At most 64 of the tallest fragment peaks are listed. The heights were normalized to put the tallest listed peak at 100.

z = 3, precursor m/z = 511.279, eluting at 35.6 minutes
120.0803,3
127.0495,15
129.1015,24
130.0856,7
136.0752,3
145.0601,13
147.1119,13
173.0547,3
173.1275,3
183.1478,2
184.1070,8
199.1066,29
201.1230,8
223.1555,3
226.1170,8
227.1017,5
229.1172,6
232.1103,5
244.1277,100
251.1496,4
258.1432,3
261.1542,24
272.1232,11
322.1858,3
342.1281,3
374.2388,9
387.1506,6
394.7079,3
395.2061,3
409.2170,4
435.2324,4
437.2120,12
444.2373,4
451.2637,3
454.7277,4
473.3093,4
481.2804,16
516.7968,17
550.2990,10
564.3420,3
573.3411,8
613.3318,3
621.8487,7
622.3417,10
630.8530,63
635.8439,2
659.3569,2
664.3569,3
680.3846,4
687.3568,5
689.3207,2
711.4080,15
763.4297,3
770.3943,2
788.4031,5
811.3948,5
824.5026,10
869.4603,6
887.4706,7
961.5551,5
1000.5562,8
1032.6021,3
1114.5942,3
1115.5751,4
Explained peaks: {"147.1119": "y_1 +K", "261.1542": "y_2 +N", "374.2388": "y_3 +I", "473.3093": "y_4 +V", "711.4080": "y_6 +HT", "824.5026": "y_7 +I", "961.5551": "y_8 +H", "481.2804": "y_8^2", "1032.6021": "y_9 +A", "516.7968": "y_9^2", "573.3411": "y_10^2 +L", "630.8530": "y_11^2 +D", "680.3846": "y_12^2 +V", "272.1232": "b_2 +D(+57.02)V", "387.1506": "b_3 +D", "129.1015": "y_1-H2O", "130.0856": "y_1-NH3", "564.3420": "y_10-H2O^2", "621.8487": "y_11-H2O^2", "622.3417": "y_11-NH3^2", "145.0601": "a_1", "244.1277": "a_2", "173.1275": "internal-TV-CO", "201.1230": "internal-TV", "223.1555": "internal-HI-CO", "229.1172": "internal-DL", "251.1496": "internal-HI", "322.1858": "internal-LAH", "437.2120": "internal-DLAH", "451.2637": "internal-IHTV"}
Possible sequences:
1. D(+57.02)VDLAHIHTVINK, more likely than not
2. (+57.02)-DVDLAHIHTVINK, less likely
The fragments leave the site open.
From protein: Stress-induced protein 1 (sip-1, Q20363)
Taxon: Caenorhabditis elegans
Observed mass: 1530.815 Da

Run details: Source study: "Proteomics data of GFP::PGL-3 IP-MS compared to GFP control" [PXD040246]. The sample comes from Caenorhabditis elegans. Conditions of this sample: material: embryos; treatment: heat stress (26 °C); extract: GFP-Trap immunoprecipitation. The protein sample was treated with trypsin for digestion. The measurements used Orbitrap Exploris 480 as the mass spectrometer and HCD for fragmentation.